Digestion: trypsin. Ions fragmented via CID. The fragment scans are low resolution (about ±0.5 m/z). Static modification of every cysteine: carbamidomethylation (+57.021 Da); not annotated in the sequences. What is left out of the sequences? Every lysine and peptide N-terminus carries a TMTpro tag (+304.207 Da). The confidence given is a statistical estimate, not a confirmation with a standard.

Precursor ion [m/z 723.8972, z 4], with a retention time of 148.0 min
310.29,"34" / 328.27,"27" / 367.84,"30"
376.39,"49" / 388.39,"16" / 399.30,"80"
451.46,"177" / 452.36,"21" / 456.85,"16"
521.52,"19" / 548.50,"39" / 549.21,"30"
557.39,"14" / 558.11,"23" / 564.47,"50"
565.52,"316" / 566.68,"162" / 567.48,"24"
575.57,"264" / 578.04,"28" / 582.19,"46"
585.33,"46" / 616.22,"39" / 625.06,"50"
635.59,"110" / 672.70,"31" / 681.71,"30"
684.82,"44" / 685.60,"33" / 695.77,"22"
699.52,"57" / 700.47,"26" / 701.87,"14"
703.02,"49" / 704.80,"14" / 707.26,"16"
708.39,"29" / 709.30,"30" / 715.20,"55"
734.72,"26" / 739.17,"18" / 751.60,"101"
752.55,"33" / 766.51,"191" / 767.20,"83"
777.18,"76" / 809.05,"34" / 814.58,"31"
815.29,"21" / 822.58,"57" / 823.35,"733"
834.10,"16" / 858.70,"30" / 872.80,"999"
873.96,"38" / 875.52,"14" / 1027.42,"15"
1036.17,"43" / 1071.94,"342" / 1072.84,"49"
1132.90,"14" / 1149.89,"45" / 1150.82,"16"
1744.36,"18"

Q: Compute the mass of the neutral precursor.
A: Multiplying (m/z − 1.00728) by 4 gives a neutral mass of 2891.560 Da.

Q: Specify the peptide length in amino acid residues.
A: 19 amino acid residues.

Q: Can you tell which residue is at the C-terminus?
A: K = lysine.

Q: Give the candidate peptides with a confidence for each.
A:
1) EHLIDELDYVLVPTEAWNK | 0.99

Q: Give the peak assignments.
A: {"y(1)": 451.46, "y(2)": 565.52, "y(3)": 751.60, "y(3)^2": 376.39, "y(4)": 822.58, "y(7)": 1149.89, "y(7)^2": 575.57, "y(8)^2": 625.06, "y(9)^2": 681.71, "b(4)^2": 399.30, "b(7)^2": 578.04, "b(8)^2": 635.59, "b(10)^2": 766.51, "b(11)^2": 823.35, "b(12)^2": 872.80, "b(15)^2": 1036.17, "b(16)^2": 1071.94, "y(2)-17": 548.50, "y(9)-18^2": 672.70, "y(1) isotope": 452.36, "y(3) isotope": 752.55, "y(7) isotope": 1150.82}

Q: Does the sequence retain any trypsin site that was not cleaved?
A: It has none.

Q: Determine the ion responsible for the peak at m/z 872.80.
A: m/z 872.80 is b(12)^2: the first 12 residues (EHLIDELDYVLV), charge 2+.